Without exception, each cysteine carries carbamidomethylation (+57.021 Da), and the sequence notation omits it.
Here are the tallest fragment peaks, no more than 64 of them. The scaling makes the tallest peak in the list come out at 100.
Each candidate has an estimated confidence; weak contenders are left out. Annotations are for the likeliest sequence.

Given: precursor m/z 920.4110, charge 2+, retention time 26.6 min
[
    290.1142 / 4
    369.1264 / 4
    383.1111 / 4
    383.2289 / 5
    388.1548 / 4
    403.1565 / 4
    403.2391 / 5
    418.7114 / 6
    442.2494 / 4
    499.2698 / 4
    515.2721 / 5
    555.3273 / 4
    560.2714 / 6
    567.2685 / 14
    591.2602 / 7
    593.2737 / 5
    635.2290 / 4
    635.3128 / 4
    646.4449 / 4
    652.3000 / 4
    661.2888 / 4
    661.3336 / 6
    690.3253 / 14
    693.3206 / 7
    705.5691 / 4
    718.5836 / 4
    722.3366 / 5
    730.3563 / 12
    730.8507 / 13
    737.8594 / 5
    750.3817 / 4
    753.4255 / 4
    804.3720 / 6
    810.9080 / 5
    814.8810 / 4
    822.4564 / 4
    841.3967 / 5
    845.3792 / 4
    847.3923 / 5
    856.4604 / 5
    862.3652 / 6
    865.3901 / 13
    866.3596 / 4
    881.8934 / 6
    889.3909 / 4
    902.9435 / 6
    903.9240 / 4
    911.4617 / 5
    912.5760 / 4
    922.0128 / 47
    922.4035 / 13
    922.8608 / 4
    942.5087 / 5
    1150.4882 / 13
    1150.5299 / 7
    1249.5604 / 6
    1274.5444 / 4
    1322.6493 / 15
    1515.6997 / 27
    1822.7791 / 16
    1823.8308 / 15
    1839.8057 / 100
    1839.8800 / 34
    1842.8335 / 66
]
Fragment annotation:
ion	m/z
y4	567.2685
y7	865.3901
y10	1150.4882
y11	1249.5604
y13^2	730.3563
b5	591.2602
b6	690.3253
b7	804.3720
y2-NH3	290.1142
y7-H2O	847.3923
precursor	1839.8057
Candidate: CYGPLVNGNPNSPYCK (high)
Molecular formula: C79H118N22O25S2
Error: -0.3 ppm
Share of listed intensity explained: 30%
Backbone bonds with an ion: 6 of 15
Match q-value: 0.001
Precursor neutral mass: 1838.807 Da
Peptide ends: one end was not made by the enzyme
Stretches of unproven order: C1-G3, P4-L5, G8-N9, P10-S12, P13-K16

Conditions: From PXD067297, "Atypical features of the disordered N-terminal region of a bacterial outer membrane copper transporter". The specimen is from Caulobacter vibrioides NA1000. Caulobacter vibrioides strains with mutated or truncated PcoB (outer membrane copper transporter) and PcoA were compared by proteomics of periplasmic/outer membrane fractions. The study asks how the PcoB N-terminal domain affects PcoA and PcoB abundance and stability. Sample conditions: strain: NA1000; medium: PYE. For digestion, trypsin was used. The data come from timsTOF Pro.